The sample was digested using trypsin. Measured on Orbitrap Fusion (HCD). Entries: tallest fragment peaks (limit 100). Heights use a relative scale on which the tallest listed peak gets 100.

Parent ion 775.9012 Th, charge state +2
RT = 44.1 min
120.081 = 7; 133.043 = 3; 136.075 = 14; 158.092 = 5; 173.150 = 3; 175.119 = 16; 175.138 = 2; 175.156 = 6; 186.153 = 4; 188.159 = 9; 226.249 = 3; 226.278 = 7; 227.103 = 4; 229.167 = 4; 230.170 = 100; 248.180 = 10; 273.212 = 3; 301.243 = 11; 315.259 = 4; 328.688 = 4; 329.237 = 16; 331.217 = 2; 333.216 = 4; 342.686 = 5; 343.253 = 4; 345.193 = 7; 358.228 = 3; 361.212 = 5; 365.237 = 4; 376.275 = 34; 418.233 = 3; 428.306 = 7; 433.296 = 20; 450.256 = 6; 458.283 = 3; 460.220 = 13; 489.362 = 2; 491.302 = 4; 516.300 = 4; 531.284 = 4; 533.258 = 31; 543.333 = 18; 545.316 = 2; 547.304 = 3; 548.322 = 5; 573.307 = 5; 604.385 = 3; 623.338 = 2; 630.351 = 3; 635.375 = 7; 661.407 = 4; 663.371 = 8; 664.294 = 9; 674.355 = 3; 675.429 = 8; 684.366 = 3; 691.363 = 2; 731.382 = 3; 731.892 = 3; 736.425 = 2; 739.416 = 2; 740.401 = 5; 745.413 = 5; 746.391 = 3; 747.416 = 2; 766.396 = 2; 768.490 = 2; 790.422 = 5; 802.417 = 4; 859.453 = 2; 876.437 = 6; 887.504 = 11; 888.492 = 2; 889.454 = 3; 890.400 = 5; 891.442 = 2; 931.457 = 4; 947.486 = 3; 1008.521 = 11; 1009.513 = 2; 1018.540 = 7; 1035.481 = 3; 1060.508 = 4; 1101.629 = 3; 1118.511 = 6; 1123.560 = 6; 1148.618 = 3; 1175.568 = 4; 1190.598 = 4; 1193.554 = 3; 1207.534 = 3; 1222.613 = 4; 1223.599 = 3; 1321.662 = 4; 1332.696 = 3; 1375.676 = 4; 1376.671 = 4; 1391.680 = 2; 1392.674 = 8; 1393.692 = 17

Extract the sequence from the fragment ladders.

The precursor ion at m/z 775.9012 carries charge 2+, so its neutral mass is 1549.788 Da.

y series (read from the C-terminus; start 19.018, water plus a proton):
y1 376.275: +357.257 = K(+229.16)
y2 433.296: +57.021 = G
y3 548.322: +115.026 = perhaps D
y4 661.407: +113.085 = L/I
y6 887.504: +226.097 = a gap consistent with E + P
y7 1018.540: +131.036 = M
y9 1190.598: +172.058 = a gap consistent with D + G
MH+ exceeds the last y ion by 360.20, corresponding to M with the terminal +229.16

Start at 1.007 (a proton) and follow the b series from the N-terminus:
b1 361.212: +360.205 = M with the terminal +229.16
b2 418.233: +57.021 = G
b3 533.258: +115.025 = D
b4 664.294: +131.036 = M
b6 890.400: +226.106 = a gap consistent with E + P
b8 1118.511: +228.111 = a gap consistent with D + L/I, or E + V, or M + P
MH+ less water exceeds the last b ion by 414.27, corresponding to a gap consistent with G + K(+229.16)

Putting the steps together: [TMT6plex]-MGDM{226.106}L{115.026}GK[TMT6plex]. This is not a full sequence. Mass does not tell L from I, so L stands for either.

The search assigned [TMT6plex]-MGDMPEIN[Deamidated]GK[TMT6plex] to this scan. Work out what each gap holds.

PE weighs 226.095, for the gap of 226.106.
N[Deamidated] weighs 115.027, for the gap of 115.026.
Whole peptide: calculated 1549.789 Da, measured 1549.788.

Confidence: 99%
Matched peaks: 230.170 (cleaved tag), 333.216 (a1), 361.212 (b1), 376.275 (y1), 418.233 (b2), 433.296 (y2), 533.258 (b3), 548.322 (y3), 661.407 (y4), 664.294 (b4), 887.504 (y6), 890.400 (b6), 1018.540 (y7), 1118.511 (b8), 1190.598 (y9)